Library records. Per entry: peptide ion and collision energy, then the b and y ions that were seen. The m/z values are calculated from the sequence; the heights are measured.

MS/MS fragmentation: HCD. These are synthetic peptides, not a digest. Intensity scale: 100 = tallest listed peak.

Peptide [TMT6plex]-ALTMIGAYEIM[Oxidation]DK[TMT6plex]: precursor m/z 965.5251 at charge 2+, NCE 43
301.207  100 b(1)
376.276  53 y(1)
414.291  67 b(2)
491.303  11 y(2)
515.339  84 b(3)
646.380  42 b(4)
759.464  14 b(5)
816.485  27 b(6)
887.522  14 b(7)
1050.586  5 b(8)
1179.628  4 b(9)

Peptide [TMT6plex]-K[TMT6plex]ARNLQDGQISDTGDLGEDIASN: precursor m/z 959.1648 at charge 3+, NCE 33
133.061  36 y(1)
220.093  37 y(2)
291.130  15 y(3)
404.214  3 y(4)
464.808  2 b(4)^2
519.241  1 y(5)
521.350  2 b(5)^2
585.380  10 b(6)^2
587.428  4 b(1)
642.893  86 b(7)^2
671.404  6 b(8)^2
705.305  1 y(7)
735.433  50 b(9)^2
791.975  38 b(10)^2
814.566  1 b(3)
835.491  15 b(11)^2
893.005  63 b(12)^2
943.528  12 b(13)^2
972.039  9 b(14)^2
1029.553  100 b(15)^2
1086.095  20 b(16)^2
1114.605  13 b(17)^2
1169.752  1 b(6)
1179.127  13 b(18)^2
1236.640  80 b(19)^2
1284.779  13 b(7)
1293.182  8 b(20)^2
1328.701  5 b(21)^2

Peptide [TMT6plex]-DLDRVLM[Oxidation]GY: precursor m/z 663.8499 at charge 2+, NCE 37
182.081  43 y(1)
239.103  29 y(2)
345.197  51 b(1)
365.208  49 b(4)^2
386.138  12 y(3)
414.742  14 b(5)^2
458.281  21 b(2)
471.285  36 b(6)^2
544.802  8 b(7)^2
573.308  100 b(3)
754.392  12 y(6)
941.562  12 b(6)
982.503  12 y(8)

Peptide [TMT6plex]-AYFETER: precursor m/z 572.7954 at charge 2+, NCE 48
175.119  100 y(1)
301.207  74 b(1)
304.162  11 y(2)
405.209  25 y(3)
464.271  89 b(2)
534.252  7 y(4)
611.339  50 b(3)
681.320  8 y(5)
740.382  29 b(4)
841.429  3 b(5)
844.384  7 y(6)

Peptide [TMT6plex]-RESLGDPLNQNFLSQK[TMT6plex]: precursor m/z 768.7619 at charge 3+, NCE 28
376.276  10 y(1)
444.243  100 b(6)^2
492.769  3 b(7)^2
504.334  7 y(2)
549.311  5 b(8)^2
591.366  27 y(3)
606.333  7 b(9)^2
670.362  8 b(10)^2
704.450  18 y(4)
709.404  5 y(10)^2
715.430  1 b(4)
727.383  17 b(11)^2
800.918  16 b(12)^2
851.519  7 y(5)
857.460  9 b(13)^2
887.478  12 b(6)
900.976  3 b(14)^2
965.005  1 b(15)^2
965.562  6 y(6)
1093.620  2 y(7)
1097.615  1 b(8)
1207.663  1 y(8)
1211.658  1 b(9)
1417.800  7 y(10)

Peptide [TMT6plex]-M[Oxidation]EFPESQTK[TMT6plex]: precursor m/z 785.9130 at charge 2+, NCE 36
376.276  27 y(1)
377.206  11 b(1)
459.758  3 y(6)^2
477.323  21 y(2)
506.248  21 b(2)
533.293  1 y(7)^2
605.382  11 y(3)
653.317  21 b(3)
692.414  33 y(4)
821.457  8 y(5)
879.412  4 b(5)
918.509  100 y(6)
966.444  1 b(6)
1065.578  30 y(7)
1194.620  18 y(8)

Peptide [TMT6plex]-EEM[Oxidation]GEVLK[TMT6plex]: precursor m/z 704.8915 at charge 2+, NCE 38
359.213  73 b(1)
376.276  100 y(1)
461.267  12 y(6)^2
488.255  56 b(2)
489.360  52 y(2)
588.428  32 y(3)
635.291  5 b(3)
717.471  6 y(4)
774.492  38 y(5)
821.355  7 b(5)
920.423  7 b(6)
1033.507  8 b(7)

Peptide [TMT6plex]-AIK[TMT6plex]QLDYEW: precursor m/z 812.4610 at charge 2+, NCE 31
205.097  2 y(1)
301.207  8 b(1)
414.291  5 b(2)
450.308  9 b(4)^2
506.850  10 b(5)^2
564.363  100 b(6)^2
645.895  18 b(7)^2
710.416  48 b(8)^2
771.549  2 b(3)
899.608  3 b(4)
1012.692  2 b(5)
1127.719  5 b(6)
1210.631  3 y(7)
1290.782  1 b(7)
1323.715  3 y(8)
1419.825  1 b(8)

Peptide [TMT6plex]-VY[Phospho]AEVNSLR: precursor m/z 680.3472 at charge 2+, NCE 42
175.119  100 y(1)
288.203  19 y(2)
329.239  46 b(1)
375.235  20 y(3)
489.278  16 y(4)
572.268  20 b(2)
588.346  28 y(5)
643.305  27 b(3)
717.389  5 y(6)
772.348  56 b(4)
788.426  10 y(7)
871.416  17 b(5)
985.459  9 b(6)
1031.456  7 y(8)
1072.491  2 b(7)

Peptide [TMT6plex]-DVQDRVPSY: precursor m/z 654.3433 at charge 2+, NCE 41
182.081  8 y(1)
269.113  26 y(2)
345.197  71 b(1)
366.166  38 y(3)
422.230  83 b(5)^2
444.266  55 b(2)
471.764  6 b(6)^2
520.290  4 b(7)^2
563.806  4 b(8)^2
572.324  61 b(3)
621.336  53 y(5)
687.351  100 b(4)
736.362  7 y(6)
843.452  5 b(5)
864.421  12 y(7)
963.489  71 y(8)

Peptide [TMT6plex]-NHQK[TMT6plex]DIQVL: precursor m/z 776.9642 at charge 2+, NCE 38
132.102  2 y(1)
231.170  2 y(2)
344.213  16 b(1)
481.272  11 b(2)
483.798  8 b(4)^2
541.311  100 b(5)^2
597.853  26 b(6)^2
609.331  9 b(3)
661.883  64 b(7)^2
711.417  12 b(8)^2
944.598  4 y(6)
1072.656  2 y(7)
1081.615  4 b(5)
1194.700  1 b(6)
1209.715  3 y(8)

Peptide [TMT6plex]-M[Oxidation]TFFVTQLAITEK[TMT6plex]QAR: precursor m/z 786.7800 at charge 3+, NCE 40
175.119  80 y(1)
246.156  12 y(2)
366.240  22 y(4)^2
374.215  15 y(3)
377.206  14 b(1)
430.761  4 y(5)^2
478.253  22 b(2)
481.285  11 y(6)^2
537.827  12 y(7)^2
573.346  17 y(8)^2
625.322  41 b(3)
629.888  11 y(9)^2
693.917  16 y(10)^2
731.473  33 y(4)
744.441  27 y(11)^2
772.390  48 b(4)
793.975  14 y(12)^2
860.515  17 y(5)
867.509  11 y(13)^2
871.459  26 b(5)
941.043  35 y(14)^2
961.563  72 y(6)
972.506  14 b(6)
991.567  14 y(15)^2
1074.647  58 y(7)
1145.684  100 y(8)
1258.768  54 y(9)
1386.827  21 y(10)
1487.874  42 y(11)
1586.943  14 y(12)
1734.011  5 y(13)

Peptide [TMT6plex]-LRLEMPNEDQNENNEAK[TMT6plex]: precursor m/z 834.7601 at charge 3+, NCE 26
371.245  11 b(4)^2
376.276  24 y(1)
436.765  8 b(5)^2
447.313  41 y(2)
524.267  3 y(7)^2
542.313  5 b(7)^2
576.355  19 y(3)
606.834  16 b(8)^2
664.348  100 b(9)^2
690.398  22 y(4)
728.377  27 b(10)^2
741.482  8 b(4)
785.398  32 b(11)^2
804.441  32 y(5)
815.879  16 y(12)^2
849.920  46 b(12)^2
872.523  14 b(5)
881.399  5 y(13)^2
906.941  22 b(13)^2
933.484  14 y(6)
963.962  16 b(14)^2
1028.484  22 b(15)^2
1047.527  11 y(7)
1064.002  8 b(16)^2
1175.585  16 y(8)
1212.661  3 b(8)
1290.612  5 y(9)
1327.688  5 b(9)
1455.746  3 b(10)